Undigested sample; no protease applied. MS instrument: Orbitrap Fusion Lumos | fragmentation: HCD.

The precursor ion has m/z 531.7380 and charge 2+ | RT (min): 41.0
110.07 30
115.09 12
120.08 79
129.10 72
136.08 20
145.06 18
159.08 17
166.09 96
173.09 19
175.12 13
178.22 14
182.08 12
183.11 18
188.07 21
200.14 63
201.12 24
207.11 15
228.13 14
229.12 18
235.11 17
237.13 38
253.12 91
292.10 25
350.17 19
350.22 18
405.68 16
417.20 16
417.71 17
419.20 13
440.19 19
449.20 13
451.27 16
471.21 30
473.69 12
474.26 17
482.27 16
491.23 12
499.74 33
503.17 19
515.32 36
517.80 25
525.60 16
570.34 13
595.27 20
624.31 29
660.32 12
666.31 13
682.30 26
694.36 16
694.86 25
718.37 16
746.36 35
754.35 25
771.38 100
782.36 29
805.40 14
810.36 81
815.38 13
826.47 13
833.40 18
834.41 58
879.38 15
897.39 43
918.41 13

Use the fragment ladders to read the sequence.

Since the precursor at m/z 531.7380 has charge 2+, its neutral mass is 1061.461 Da.

y series | from C-terminus | start H2O + H+ (19.018):
y1 166.09: +147.07 = F
y2 253.12: +87.03 = S
y? 624.31: +371.19 = a gap, left open
y? 771.38: +147.07 = F
y? 918.41: +147.03 = M(+15.99)
Last y ion to MH+: 144.06 = a mass that would fit G + S

Starting from a proton (1.007), the b series reads from the N-terminus:
b2 145.06: +144.05 = a mass that would fit G + S
b3 292.10: +147.04 = M(+15.99)
b5 595.27: +303.17 = a mass that would fit F + R
b6 682.30: +87.03 = S
b7 810.36: +128.06 = Q
b8 897.39: +87.03 = S
Last b ion to whole peptide (MH+, less water): 147.07 = F

Joining the ladders at b 595.27 and y 624.31: 156.10 = R

Partial sequence: <144.05>M[+15.9949]FRSQSF.

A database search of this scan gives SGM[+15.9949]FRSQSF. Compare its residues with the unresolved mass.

144.05 = SG (calculated 144.053)
Calculated mass 1061.460 Da; observed 1061.461 Da.

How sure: confident, 99%
Marked peaks: {"120.08": "immonium F", "145.06": "b2", "166.09": "y1", "235.11": "y2-H2O", "253.12": "y2", "292.10": "b3", "405.68": "b7^2+", "440.19": "b8-H2O^2+", "449.20": "b8^2+", "499.74": "p-CH4SO^2+", "595.27": "b5", "624.31": "y5", "682.30": "b6", "746.36": "b7-CH4SO", "754.35": "y6-NH3", "771.38": "y6", "782.36": "a7", "810.36": "b7", "833.40": "b8-CH4SO", "879.38": "b8-H2O", "897.39": "b8", "918.41": "y7"}